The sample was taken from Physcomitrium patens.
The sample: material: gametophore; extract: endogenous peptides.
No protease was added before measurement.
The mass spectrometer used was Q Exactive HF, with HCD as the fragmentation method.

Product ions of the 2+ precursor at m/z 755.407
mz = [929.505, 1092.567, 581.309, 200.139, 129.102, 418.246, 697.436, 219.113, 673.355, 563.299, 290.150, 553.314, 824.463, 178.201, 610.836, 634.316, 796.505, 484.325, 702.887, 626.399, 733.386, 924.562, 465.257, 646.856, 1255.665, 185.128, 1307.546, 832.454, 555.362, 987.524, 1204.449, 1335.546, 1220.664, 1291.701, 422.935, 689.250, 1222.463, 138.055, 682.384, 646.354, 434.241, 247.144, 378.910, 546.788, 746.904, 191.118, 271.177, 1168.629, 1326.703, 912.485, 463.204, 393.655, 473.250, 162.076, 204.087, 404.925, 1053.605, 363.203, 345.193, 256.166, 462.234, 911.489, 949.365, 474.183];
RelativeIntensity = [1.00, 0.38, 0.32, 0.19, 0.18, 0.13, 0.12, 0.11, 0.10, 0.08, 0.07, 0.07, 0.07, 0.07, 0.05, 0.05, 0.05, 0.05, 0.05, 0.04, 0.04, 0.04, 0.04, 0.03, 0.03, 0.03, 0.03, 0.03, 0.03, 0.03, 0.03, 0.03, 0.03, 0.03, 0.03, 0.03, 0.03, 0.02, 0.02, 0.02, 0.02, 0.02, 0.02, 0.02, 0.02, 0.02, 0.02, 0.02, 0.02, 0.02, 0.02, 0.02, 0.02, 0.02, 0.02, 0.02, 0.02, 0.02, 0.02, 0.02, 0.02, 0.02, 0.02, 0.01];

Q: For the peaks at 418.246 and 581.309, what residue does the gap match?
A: The residue matching the gap of 163.063 is tyrosine (Y), residue mass 163.063.

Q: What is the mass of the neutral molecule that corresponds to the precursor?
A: A neutral mass of 1508.799 Da follows from (m/z − 1.00728) × 2.

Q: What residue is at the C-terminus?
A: Serine [S].

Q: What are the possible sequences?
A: FAAKYPVVGRVTDS [99%]

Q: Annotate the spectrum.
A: 634.316 -> y6, 733.386 -> y7 +V, 832.454 -> y8 +V, 929.505 -> y9 +P, 465.257 -> y9^2+, 1092.567 -> y10 +Y, 546.788 -> y10^2+, 1220.664 -> y11 +K, 610.836 -> y11^2+, 1291.701 -> y12 +A, 646.354 -> y12^2+, 219.113 -> b2 +FA, 290.150 -> b3 +A, 418.246 -> b4 +K, 581.309 -> b5 +Y, 702.887 -> b13^2+, 911.489 -> y9-18, 912.485 -> y9-17, 673.355 -> y13-17^2+, 563.299 -> b5-18, 191.118 -> a2, 553.314 -> a5, 200.139 -> internal AK, 256.166 -> internal VVG, 271.177 -> internal AAK, 363.203 -> internal AKY, 434.241 -> internal AAKY, 646.856 -> y12^2+ isotope

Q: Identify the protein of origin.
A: Cytochrome b5 heme-binding domain-containing protein (LOC112284784, A9SBU3), residues 92 to 105.

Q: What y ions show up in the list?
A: y6, y7, y8, y9, y10, y11 and y12.